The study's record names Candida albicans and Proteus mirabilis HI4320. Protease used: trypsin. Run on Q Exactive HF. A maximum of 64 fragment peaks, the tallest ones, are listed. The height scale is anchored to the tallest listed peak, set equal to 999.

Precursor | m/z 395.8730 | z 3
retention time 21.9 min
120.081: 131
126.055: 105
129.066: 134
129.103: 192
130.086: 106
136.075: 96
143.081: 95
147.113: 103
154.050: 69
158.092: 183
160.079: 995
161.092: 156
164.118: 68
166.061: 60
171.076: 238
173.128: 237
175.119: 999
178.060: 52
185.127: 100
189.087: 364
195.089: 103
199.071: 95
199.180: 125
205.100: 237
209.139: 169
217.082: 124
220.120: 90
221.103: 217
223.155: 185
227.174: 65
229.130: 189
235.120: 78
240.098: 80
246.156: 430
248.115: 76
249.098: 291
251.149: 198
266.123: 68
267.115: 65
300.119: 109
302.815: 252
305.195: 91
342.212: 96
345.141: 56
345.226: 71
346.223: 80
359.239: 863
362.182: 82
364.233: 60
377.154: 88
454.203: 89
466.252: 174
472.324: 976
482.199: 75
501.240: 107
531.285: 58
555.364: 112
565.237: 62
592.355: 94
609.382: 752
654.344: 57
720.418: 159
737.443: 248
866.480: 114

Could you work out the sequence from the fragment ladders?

With a charge of 3+, the precursor at m/z 395.8730 amounts to 1184.597 Da as a neutral molecule.

y ions, from the C-terminus, starting at water plus a proton (19.018):
y1 175.119: +156.101 = R
y2 246.156: +71.037 = A
y3 359.239: +113.083 = L/I
y4 472.324: +113.085 = L/I
y5 609.382: +137.058 = H
y6 737.443: +128.061 = Q
y7 866.480: +129.037 = E
Last y ion to whole peptide (MH+): 319.12 = an open gap

That gives <319.12>EQHLLAR; these steps do not settle the rest. Read L as L or I.

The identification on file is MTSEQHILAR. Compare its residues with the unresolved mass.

The gap of 319.12 is MTS, calculated 319.120.
Peptide mass: 1184.597 Da (calculated).

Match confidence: 0.99
Ion assignments:
* 175.12 = y1
* 246.16 = y2
* 359.24 = y3
* 472.32 = y4
* 609.38 = y5
* 305.20 = y5^2+
* 737.44 = y6
* 866.48 = y7
* 158.09 = y1-17
* 229.13 = y2-17
* 342.21 = y3-17
* 592.36 = y5-17
* 720.42 = y6-17
* 205.10 = a2
* 161.09 = internal-TS-28
* 171.08 = internal-TS-18
* 185.13 = internal-LA
* 189.09 = internal-TS
* 199.07 = internal-SE-18
* 199.18 = internal-IL-28
* 217.08 = internal-SE
* 223.16 = internal-HI-28
* 227.17 = internal-IL
* 251.15 = internal-HI
* 266.12 = internal-QH
* 345.14 = internal-SEQ
* 364.23 = internal-HIL
* 482.20 = internal-SEQH